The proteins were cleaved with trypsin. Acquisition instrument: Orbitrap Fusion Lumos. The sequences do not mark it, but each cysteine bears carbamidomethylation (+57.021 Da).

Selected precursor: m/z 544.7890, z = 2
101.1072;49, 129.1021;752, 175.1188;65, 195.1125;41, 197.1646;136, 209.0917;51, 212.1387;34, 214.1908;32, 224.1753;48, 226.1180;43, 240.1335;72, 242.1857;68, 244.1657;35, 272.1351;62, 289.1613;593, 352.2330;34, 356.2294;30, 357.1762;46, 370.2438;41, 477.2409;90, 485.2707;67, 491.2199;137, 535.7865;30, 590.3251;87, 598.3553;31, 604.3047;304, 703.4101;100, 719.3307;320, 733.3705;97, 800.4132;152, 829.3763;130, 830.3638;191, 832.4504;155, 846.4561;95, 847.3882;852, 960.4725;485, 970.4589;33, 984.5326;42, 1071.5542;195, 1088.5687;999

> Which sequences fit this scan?
KIQDLSDNR
Probability: 99%

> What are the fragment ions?
precursor (1088.5687); y7 (847.3882); y2 (289.1613); y8 (960.4725); y6 (719.3307); y5 (604.3047); y7-NH3 (830.3638); b7 (800.4132); y4 (491.2199); y7-H2O (829.3763); b2 (242.1857); b4 (485.2707); y1 (175.1188); y2-NH3 (272.1351); a1 (101.1072); b2-H2O (224.1753); int IQD (357.1762); b3 (370.2438); b3-H2O (352.2330); a2 (214.1908); b5 (598.3553); precursor-H2O++ (535.7865)

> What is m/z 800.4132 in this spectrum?
The peak at m/z 800.4132 is the ion b7, which here means the first 7 residues (KIQDLSD), charge 1+.

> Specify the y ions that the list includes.
y1, y2, y4, y5, y6, y7 and y8.

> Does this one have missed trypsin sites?
n = 1; after K1.